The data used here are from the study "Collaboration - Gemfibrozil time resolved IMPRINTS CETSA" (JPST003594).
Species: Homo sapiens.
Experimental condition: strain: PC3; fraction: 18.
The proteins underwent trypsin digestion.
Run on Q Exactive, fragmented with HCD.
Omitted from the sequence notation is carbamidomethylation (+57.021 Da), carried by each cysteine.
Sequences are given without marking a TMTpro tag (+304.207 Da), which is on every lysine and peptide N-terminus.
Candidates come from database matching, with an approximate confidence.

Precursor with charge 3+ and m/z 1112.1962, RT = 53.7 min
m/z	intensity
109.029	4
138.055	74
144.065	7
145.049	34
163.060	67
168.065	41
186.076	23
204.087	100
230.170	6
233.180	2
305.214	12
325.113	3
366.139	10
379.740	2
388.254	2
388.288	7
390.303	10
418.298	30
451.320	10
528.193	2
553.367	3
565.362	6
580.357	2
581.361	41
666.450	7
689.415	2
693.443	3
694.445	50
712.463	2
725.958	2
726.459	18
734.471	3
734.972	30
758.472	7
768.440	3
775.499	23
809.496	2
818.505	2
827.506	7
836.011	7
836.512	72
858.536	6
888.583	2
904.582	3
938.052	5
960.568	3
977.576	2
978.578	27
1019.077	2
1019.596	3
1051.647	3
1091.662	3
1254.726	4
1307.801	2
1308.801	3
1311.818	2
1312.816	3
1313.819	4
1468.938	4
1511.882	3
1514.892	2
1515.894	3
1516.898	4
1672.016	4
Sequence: IYIPLN[Glycan:HexNAc2Hex9]K as its M+1 isotope
ID confidence: good
Modified residues: an N-glycan of composition HexNAc2Hex9 on N6
Chemical formula: C128[13C]14H235N13[15N]4O71
Theoretical neutral mass: 3332.5652 Da
Intensity explained: 70%
Backbone bonds with an ion: 5 of 6
Protein match: Nicastrin (NCSTN, Q92542)
Fragment matches: 451.320 [y1] | 565.362 [y2] | 775.499 [y4] | 388.254 [y4 2+] | 888.583 [y5] | 1051.647 [y6] | 418.298 [b1] | 581.361 [b2] | 694.445 [b3] | 904.582 [b5] | 758.472 [y4-NH3] | 379.740 [y4-NH3 2+] | 390.303 [a1] | 553.367 [a2] | 666.450 [a3] | 138.055 [ox HexNAc fragment] | 144.065 [ox HexNAc fragment] | 168.065 [ox HexNAc-2H2O] | 186.076 [ox HexNAc-H2O] | 204.087 [ox HexNAc] | 366.139 [ox HexHexNAc] | 528.193 [ox Hex2HexNAc] | 734.972 [Y0 2+] | 836.512 [Y1 2+] | 938.052 [Y2 2+] | 1019.077 [Y3 2+] | 1468.938 [Y0] | 1672.016 [Y1] | 305.214 [whole tag]